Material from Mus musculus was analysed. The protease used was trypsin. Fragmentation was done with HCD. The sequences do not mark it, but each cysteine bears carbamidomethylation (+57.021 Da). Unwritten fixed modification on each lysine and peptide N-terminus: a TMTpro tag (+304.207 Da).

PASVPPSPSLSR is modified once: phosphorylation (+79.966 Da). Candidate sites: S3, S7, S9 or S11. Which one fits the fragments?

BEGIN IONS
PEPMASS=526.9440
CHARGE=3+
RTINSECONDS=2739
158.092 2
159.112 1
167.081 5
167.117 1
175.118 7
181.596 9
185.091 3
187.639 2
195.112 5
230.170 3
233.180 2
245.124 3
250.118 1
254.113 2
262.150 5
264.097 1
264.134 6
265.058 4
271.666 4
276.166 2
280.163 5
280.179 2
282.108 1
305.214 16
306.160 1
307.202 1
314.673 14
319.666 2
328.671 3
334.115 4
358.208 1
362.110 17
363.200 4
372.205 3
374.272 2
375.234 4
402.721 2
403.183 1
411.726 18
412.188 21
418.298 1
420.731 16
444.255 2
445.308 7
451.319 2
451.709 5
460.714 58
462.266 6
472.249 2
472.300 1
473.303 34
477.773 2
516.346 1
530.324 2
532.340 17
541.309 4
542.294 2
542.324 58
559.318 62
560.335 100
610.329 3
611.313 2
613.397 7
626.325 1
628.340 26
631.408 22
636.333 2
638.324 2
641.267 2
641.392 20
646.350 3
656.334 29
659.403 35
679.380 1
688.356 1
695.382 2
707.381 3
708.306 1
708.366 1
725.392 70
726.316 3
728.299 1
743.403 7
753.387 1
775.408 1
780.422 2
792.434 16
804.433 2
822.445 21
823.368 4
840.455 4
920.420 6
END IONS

It is S7, and not S9, that fits y5²⁺ at 280.163, y4 at 462.266 and y5 at 559.318. A modification at S7 accounts for y8²⁺ at 460.714, b3 at 560.335 and b4 at 659.403, whereas one at S3 does not. S7, not S11, is consistent with y5²⁺ at 280.163, y4 at 462.266 and y5 at 559.318. It sits on S7: PASVPPS[Phospho]PSLSR.

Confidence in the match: secure
Peaks accounted for:
| m/z | ion |
|---|---|
| 158.092 | y1-NH3 |
| 167.081 | int. PS-H2O |
| 167.117 | int. PP-CO |
| 175.118 | y1 |
| 185.091 | int. PS |
| 195.112 | int. PP |
| 245.124 | y2-NH3 |
| 262.150 | y2 |
| 265.058 | int. PS[Phospho] |
| 280.163 | y5²⁺ |
| 305.214 | intact tag |
| 314.673 | y6-H3PO4²⁺ |
| 358.208 | y3-NH3 |
| 362.110 | int. PPS[Phospho] |
| 363.200 | y7-H3PO4²⁺ |
| 374.272 | a1 |
| 375.234 | y3 |
| 403.183 | y7-H2O²⁺ |
| 411.726 | y8-H3PO4²⁺ |
| 412.188 | y7²⁺ |
| 444.255 | y4-H2O |
| 445.308 | a2 |
| 451.709 | y8-H2O²⁺ |
| 460.714 | y8²⁺ |
| 462.266 | y4 |
| 473.303 | b2 |
| 532.340 | a3 |
| 541.309 | y5-H2O |
| 542.294 | y5-NH3 |
| 542.324 | b3-H2O |
| 559.318 | y5 |
| 560.335 | b3 |
| 628.340 | y6-H3PO4 |
| 631.408 | a4 |
| 641.392 | b4-H2O |
| 659.403 | b4 |
| 708.306 | y6-H2O |
| 725.392 | y7-H3PO4 |
| 726.316 | y6 |
| 822.445 | y8-H3PO4 |
| 823.368 | y7 |
| 920.420 | y8 |